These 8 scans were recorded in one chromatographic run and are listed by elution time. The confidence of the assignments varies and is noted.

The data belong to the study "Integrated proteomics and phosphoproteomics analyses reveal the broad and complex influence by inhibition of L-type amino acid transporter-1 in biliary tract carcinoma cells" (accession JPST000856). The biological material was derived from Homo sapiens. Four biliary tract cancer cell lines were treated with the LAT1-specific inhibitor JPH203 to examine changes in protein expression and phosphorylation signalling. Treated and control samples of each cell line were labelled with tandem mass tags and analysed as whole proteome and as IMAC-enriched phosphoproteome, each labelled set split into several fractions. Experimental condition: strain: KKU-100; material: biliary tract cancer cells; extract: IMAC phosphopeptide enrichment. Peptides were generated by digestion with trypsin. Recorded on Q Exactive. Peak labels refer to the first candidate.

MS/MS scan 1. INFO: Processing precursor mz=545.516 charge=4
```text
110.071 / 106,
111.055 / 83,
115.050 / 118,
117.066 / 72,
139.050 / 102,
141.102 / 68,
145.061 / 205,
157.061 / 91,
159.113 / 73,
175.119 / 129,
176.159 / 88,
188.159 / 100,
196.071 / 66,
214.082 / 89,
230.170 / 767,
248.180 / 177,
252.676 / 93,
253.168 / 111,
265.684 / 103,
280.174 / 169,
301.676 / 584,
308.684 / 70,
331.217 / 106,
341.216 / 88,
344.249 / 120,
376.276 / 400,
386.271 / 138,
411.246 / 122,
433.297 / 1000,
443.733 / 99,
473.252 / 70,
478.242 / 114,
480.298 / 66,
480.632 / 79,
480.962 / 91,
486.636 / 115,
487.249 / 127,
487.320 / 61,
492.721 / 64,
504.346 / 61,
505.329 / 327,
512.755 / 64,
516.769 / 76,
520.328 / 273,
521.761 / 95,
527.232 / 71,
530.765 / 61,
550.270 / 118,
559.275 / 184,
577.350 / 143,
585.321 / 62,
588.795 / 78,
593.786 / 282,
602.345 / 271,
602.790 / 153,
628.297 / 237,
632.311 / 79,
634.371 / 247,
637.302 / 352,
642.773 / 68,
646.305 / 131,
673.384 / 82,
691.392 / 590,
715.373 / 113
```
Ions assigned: 376.276 -> y1, 433.297 -> y2, 520.328 -> y3, 577.350 -> y4, 634.371 -> y5, 691.392 -> y6, 386.271 -> b1, 487.320 -> b2, 602.345 -> b3, 301.676 -> b3^2+, 492.721 -> b7^2+, 280.174 -> y4-H2O^2+, 308.684 -> y5-H2O^2+, 673.384 -> y6-H2O, 585.321 -> b3-NH3, 443.733 -> b7-H3PO4^2+, 487.249 -> b8-H3PO4^2+, 527.232 -> b8-H2O^2+, 530.765 -> b9-H3PO4^2+, 559.275 -> b10-H3PO4^2+, 602.790 -> b11-H3PO4^2+, 642.773 -> b11-H2O^2+, 646.305 -> b12-H3PO4^2+, 115.050 -> internal GG, 117.066 -> internal GS-CO, 145.061 -> internal GS, 230.170 -> whole tag
Likeliest peptide: [TMT6plex]-RTN[Deamidated]S[Phospho]TGGSSGSSVGGGSGK[TMT6plex], 0.90

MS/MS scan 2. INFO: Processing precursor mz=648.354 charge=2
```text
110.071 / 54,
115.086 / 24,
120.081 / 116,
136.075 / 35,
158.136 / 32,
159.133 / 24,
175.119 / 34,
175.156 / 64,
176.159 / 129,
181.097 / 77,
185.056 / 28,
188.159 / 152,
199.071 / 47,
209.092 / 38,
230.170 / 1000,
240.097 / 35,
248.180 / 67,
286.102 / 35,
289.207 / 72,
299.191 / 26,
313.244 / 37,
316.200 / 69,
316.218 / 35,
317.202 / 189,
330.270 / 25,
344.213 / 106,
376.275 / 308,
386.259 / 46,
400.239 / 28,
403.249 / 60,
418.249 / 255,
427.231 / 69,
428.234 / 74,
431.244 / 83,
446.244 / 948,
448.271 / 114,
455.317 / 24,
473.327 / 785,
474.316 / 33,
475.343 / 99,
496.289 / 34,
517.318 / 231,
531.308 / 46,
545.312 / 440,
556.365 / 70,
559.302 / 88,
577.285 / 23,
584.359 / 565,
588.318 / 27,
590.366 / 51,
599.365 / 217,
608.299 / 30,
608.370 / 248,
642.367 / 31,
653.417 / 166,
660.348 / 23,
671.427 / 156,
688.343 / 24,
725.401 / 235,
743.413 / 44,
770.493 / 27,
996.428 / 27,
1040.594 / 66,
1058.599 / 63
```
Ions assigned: 376.275 -> y1, 473.327 -> y2, 317.202 -> b1, 446.244 -> b2, 545.312 -> b3, 642.367 -> b4, 455.317 -> y2-H2O, 556.365 -> y3-H3PO4, 653.417 -> y4-H3PO4, 428.234 -> b2-H2O, 725.401 -> b5-H3PO4, 289.207 -> a1, 418.249 -> a2, 517.318 -> a3, 599.365 -> parent-H3PO4^2+, 230.170 -> whole tag
Likeliest peptide: [TMT6plex]-SEVPT[Phospho]PK[TMT6plex], 0.99

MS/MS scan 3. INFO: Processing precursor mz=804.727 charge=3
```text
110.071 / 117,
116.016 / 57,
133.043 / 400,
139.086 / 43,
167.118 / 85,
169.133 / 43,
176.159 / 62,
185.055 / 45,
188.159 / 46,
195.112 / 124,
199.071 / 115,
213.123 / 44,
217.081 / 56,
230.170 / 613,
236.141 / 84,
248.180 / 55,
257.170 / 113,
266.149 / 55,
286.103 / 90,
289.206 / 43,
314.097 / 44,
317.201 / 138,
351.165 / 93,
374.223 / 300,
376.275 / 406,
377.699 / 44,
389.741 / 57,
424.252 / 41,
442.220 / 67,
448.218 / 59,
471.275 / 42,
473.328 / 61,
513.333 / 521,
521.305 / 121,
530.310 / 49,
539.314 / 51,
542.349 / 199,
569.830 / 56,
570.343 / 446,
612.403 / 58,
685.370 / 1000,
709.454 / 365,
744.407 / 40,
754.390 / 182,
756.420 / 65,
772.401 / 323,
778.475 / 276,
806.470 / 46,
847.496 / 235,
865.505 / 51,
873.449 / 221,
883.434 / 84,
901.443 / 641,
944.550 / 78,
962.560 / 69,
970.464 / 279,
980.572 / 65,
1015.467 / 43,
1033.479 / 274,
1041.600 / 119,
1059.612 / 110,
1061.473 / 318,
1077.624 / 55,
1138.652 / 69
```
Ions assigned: 376.275 -> y1, 513.333 -> y2, 257.170 -> y2^2+, 612.403 -> y3, 709.454 -> y4, 317.201 -> b1, 374.223 -> b2, 471.275 -> b3, 570.343 -> b4, 685.370 -> b5, 772.401 -> b6, 901.443 -> b7, 1061.473 -> b8, 778.475 -> y5-H3PO4, 389.741 -> y5-H3PO4^2+, 865.505 -> y6-H3PO4, 962.560 -> y7-H3PO4, 1059.612 -> y8-H3PO4, 530.310 -> y8-H3PO4^2+, 754.390 -> b6-H2O, 883.434 -> b7-H2O, 289.206 -> a1, 542.349 -> a4, 744.407 -> a6, 873.449 -> a7, 1033.479 -> a8, 167.118 -> internal PP-CO, 195.112 -> internal PP, 199.071 -> internal SE-H2O, 217.081 -> internal SE, 110.071 -> imm H, 133.043 -> imm C(cam), 230.170 -> whole tag
Likeliest peptide: [TMT6plex]-SGPVDSEC[Carbamidomethyl]PPPPSS[Phospho]PVHK[TMT6plex], 0.98

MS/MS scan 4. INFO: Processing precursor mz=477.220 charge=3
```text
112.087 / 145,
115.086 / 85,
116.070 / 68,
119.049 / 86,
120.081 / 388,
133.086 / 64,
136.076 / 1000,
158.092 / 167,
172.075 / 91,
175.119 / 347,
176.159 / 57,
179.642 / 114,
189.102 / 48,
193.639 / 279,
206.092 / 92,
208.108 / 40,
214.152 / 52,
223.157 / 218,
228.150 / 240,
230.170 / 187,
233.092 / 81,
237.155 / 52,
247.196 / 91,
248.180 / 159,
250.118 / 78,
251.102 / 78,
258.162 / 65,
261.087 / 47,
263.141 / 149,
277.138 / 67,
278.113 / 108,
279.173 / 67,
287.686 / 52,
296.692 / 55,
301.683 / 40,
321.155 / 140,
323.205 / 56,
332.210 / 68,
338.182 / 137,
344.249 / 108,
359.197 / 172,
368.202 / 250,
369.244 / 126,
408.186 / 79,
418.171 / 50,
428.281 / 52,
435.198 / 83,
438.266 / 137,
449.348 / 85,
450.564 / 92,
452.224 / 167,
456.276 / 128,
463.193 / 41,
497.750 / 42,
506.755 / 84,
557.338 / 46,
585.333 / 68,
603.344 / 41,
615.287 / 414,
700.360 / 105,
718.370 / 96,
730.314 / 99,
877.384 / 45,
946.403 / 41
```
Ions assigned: 175.119 -> y1, 338.182 -> y2, 452.224 -> y3, 615.287 -> y4, 730.314 -> y5, 877.384 -> y6, 193.639 -> b1^2+, 277.138 -> b2^2+, 408.186 -> b4^2+, 158.092 -> y1-NH3, 321.155 -> y2-NH3, 435.198 -> y3-NH3, 946.403 -> y7-H3PO4, 228.150 -> b2-H3PO4^2+, 301.683 -> b3-H3PO4^2+, 359.197 -> b4-H3PO4^2+, 497.750 -> b6-H3PO4^2+, 250.118 -> internal YN-CO, 278.113 -> internal YN, 112.087 -> imm R-NH3, 120.081 -> imm F, 136.076 -> imm Y, 230.170 -> whole tag
Likeliest peptide: [TMT6plex]-RS[Phospho]FDYNYR, 0.98

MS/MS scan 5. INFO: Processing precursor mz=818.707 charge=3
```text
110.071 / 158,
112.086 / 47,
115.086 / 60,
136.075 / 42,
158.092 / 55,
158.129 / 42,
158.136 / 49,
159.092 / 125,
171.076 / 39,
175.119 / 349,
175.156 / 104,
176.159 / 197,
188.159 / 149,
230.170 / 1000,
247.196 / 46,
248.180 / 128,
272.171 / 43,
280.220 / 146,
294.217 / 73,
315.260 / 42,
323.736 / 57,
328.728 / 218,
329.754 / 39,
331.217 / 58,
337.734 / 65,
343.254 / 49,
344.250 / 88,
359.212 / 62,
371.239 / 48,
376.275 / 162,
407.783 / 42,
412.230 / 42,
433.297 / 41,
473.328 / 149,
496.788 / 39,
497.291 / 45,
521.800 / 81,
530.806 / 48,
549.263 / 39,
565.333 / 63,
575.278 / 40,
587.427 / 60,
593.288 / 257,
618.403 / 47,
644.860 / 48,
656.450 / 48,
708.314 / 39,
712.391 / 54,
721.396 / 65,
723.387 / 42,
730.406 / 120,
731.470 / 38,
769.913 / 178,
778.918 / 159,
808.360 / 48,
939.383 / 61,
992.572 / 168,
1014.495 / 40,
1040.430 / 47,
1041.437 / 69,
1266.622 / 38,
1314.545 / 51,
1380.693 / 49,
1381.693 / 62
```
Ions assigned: 175.119 -> y1, 593.288 -> y5, 708.314 -> y6, 939.383 -> y8, 1040.430 -> y9, 587.427 -> b1, 294.217 -> b1^2+, 158.092 -> y1-NH3, 575.278 -> y5-H2O, 656.450 -> b2-H3PO4, 328.728 -> b2-H3PO4^2+, 521.800 -> b6-H3PO4^2+, 112.086 -> imm R-NH3, 159.092 -> imm W, 230.170 -> whole tag, 1041.437 -> y9 isotope
Likeliest peptide: [TMT6plex]-K[TMT6plex]S[Phospho]PSSDSWTC[Carbamidomethyl]ADTSTER via the M+1 peak, 0.80

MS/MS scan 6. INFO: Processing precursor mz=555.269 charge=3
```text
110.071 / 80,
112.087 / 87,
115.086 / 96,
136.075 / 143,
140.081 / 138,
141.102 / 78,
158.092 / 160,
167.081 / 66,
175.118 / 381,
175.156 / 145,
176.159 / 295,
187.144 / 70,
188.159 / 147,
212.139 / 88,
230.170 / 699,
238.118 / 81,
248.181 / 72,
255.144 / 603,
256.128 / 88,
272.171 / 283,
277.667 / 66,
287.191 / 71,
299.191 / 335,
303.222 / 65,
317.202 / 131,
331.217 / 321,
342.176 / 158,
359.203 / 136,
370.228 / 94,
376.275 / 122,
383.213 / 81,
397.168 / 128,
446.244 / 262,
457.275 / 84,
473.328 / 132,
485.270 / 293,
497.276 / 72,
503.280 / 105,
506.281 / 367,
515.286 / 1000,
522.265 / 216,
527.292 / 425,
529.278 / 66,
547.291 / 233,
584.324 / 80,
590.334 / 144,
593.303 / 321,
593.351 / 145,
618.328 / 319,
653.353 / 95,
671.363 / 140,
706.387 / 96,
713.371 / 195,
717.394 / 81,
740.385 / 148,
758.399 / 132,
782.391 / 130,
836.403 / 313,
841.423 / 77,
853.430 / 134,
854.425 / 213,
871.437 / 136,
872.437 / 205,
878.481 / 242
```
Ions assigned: 175.118 -> y1, 272.171 -> y2, 359.203 -> y3, 522.265 -> y4, 593.303 -> y5, 706.387 -> y6, 331.217 -> b1, 158.092 -> y1-NH3, 255.144 -> y2-NH3, 342.176 -> y3-NH3, 584.324 -> b4-H3PO4, 303.222 -> a1, 112.087 -> imm R-NH3, 136.075 -> imm Y, 230.170 -> whole tag
Likeliest peptide: [TMT6plex]-TPSS[Phospho]SSTLAYSPR via the M+1 peak, 0.30; or [TMT6plex]-TPS[Phospho]SSSTLAYSPR via the M+1 peak, 0.30; or [TMT6plex]-TPSSS[Phospho]STLAYSPR via the M+1 peak, 0.15; or [TMT6plex]-TPSSSS[Phospho]TLAYSPR via the M+1 peak, 0.10

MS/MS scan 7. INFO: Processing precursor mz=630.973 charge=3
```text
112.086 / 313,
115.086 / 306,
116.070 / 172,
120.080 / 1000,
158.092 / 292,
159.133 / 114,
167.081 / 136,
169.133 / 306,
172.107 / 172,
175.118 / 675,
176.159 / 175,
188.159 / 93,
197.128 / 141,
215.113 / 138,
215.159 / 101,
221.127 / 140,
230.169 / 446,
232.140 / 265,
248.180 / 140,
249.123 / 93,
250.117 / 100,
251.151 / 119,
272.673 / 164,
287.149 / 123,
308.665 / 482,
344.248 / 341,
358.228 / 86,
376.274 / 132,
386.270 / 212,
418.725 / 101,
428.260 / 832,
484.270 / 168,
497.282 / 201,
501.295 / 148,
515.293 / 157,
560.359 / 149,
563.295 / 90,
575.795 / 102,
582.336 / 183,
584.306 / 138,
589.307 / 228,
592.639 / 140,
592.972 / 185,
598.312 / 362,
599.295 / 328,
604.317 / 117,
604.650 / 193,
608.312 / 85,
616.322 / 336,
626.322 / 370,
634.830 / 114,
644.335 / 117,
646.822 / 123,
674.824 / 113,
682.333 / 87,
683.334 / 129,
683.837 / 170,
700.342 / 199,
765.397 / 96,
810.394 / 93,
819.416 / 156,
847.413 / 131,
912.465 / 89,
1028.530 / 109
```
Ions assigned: 175.118 -> y1, 232.140 -> y2, 428.260 -> y4, 515.293 -> y5, 644.335 -> y6, 386.270 -> b1, 501.295 -> b2, 251.151 -> b2^2+, 616.322 -> b3, 308.665 -> b3^2+, 158.092 -> y1-NH3, 215.113 -> y2-NH3, 497.282 -> y5-H2O, 626.322 -> y6-H2O, 589.307 -> y10-H3PO4^2+, 646.822 -> y11-H3PO4^2+, 484.270 -> b2-NH3, 599.295 -> b3-NH3, 683.334 -> b9-H3PO4^2+, 598.312 -> parent-H3PO4^3+, 169.133 -> internal PV-CO, 197.128 -> internal PV, 112.086 -> imm R-NH3, 120.080 -> imm F, 230.169 -> whole tag, 683.837 -> b9-H3PO4^2+ isotope
Likeliest peptide: [TMT6plex]-RDN[Deamidated]T[Phospho]FFRESPVGR, 0.90

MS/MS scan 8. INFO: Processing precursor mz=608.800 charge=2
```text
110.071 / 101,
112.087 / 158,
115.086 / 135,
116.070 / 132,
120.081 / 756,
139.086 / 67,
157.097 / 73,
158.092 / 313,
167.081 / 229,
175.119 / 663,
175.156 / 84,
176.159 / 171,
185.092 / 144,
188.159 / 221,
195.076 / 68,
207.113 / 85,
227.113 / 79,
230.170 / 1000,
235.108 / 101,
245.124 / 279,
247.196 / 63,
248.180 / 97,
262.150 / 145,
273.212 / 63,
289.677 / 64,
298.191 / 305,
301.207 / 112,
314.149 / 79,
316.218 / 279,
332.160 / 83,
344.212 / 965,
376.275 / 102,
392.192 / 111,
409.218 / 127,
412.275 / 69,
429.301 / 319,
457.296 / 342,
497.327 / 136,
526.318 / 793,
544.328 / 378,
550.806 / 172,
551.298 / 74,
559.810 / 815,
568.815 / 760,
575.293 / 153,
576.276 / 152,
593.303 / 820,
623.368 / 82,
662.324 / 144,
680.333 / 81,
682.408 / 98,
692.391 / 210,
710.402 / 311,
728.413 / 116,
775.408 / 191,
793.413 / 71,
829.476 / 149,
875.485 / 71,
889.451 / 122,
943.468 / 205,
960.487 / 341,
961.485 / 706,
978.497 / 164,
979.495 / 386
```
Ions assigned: 175.119 -> y1, 262.150 -> y2, 409.218 -> y3, 593.303 -> y5, 344.212 -> b1, 457.296 -> b2, 158.092 -> y1-NH3, 245.124 -> y2-NH3, 392.192 -> y3-NH3, 575.293 -> y5-H2O, 576.276 -> y5-NH3, 662.324 -> y6-H3PO4, 775.408 -> y7-H3PO4, 526.318 -> b3-H3PO4, 623.368 -> b4-H3PO4, 710.402 -> b5-H3PO4, 316.218 -> a1, 429.301 -> a2, 559.810 -> parent-H3PO4^2+, 157.097 -> internal PS-CO, 167.081 -> internal PS-H2O, 185.092 -> internal PS, 207.113 -> internal SF-CO, 235.108 -> internal SF, 314.149 -> internal PSF-H2O, 332.160 -> internal PSF, 112.087 -> imm R-NH3, 120.081 -> imm F, 230.170 -> whole tag
Likeliest peptide: [TMT6plex]-NLS[Phospho]PSFSR, 0.95